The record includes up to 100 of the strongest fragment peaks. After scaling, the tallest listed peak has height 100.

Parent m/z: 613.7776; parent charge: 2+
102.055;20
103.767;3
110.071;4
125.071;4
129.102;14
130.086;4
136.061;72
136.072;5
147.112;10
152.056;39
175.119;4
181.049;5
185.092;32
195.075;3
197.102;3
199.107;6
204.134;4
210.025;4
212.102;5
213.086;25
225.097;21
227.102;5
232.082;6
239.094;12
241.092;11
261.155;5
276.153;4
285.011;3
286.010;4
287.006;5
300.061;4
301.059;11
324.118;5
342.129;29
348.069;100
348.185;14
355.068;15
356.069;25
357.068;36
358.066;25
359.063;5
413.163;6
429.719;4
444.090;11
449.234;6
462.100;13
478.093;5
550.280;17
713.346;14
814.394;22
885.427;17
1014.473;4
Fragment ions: y1 = 147.112 | y2 = 204.134 | y3 = 261.155 | y4 = 348.185 | y5 = 449.234 | y6 = 550.280 | y7 = 713.346 | y8 = 814.394 | y9 = 885.427 | y10 = 1014.473 | b2 = 213.086 | b3 = 342.129 | b4 = 413.163 | y1-H2O = 129.102 | y1-NH3 = 130.086 | b2-H2O = 195.075 | b3-H2O = 324.118 | a2 = 185.092 | Imm-E = 102.055
Best match: DPEATYTTSGGK, 99%
Modifications: none
Molecular formula: C51H79N13O22
Monoisotopic mass: 1225.5463 Da
Mass error: -4.6 ppm
Share of listed intensity explained: 34%
Bonds covered: 10 of 11
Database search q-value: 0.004
Protein match: Ephrin type-A receptor 2 (EPHA2, P29317)
Residues: 767-778
Taxon: Homo sapiens
Measured neutral mass: 1225.541 Da
Specificity: one end was not made by the enzyme
Order not fixed by the main ion series: D1-P2

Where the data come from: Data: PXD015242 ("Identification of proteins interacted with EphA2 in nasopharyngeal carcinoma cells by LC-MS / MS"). organism=Homo sapiens. The sample: strain: 5-8F nasopharyngeal carcinoma cell line; material: cell lysate; health: nasopharyngeal carcinoma; extract: anti-EphA2 co-immunoprecipitate, SDS-PAGE in-gel tryptic digest. Digestion of the proteins employed trypsin. Note that the data were acquired on Q Exactive with HCD fragmentation.